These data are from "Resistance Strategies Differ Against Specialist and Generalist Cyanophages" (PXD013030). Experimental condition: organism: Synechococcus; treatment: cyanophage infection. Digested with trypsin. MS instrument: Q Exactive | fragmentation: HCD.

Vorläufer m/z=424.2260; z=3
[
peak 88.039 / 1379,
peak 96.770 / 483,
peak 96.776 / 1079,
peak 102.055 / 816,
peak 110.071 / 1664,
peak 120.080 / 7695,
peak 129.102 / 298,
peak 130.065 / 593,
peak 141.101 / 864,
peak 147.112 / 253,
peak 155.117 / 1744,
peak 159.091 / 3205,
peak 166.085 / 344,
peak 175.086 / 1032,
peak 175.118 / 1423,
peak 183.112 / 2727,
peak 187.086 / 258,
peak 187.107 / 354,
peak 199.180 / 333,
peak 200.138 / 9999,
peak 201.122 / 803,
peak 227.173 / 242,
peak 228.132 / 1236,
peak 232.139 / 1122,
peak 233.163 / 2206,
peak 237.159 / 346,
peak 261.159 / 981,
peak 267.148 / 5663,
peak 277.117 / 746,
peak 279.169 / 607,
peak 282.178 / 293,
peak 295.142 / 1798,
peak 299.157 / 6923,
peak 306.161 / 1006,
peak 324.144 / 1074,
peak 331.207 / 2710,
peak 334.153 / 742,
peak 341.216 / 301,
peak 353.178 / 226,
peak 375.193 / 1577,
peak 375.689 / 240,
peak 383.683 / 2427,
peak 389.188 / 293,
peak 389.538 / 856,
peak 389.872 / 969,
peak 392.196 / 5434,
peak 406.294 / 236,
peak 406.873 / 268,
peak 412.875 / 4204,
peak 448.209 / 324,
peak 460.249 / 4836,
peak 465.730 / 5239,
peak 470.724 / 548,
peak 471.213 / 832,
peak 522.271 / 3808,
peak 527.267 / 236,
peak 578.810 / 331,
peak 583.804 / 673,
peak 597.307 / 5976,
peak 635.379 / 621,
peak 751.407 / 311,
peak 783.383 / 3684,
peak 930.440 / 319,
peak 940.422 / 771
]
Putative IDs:
  NLLFWHEVGR: 0.99
Calculated monoisotopic mass: 1269.6618 Da; Precursor mass error: -4.5 ppm; Share of listed intensity explained: 68%; Bonds covered: 9 of 9; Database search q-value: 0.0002; Observed mass: 1269.656 Da; Stretches of unproven order: none
Explained peaks:
102.055: immonium E
110.071: immonium H
120.080: immonium F
159.091: immonium W
175.118: y1
199.180: internal LL-28
200.138: a2
227.173: internal LL
228.132: b2
232.139: y2
233.163: internal LF-28
261.159: internal LF
299.157: y5(2+)
324.144: internal WH
331.207: y3
334.153: internal FW
341.216: b3
383.683: y6-17(2+)
392.196: y6(2+)
460.249: y4
465.730: y7(2+)
471.213: internal FWH
522.271: y8(2+)
578.810: y9(2+)
597.307: y5
783.383: y6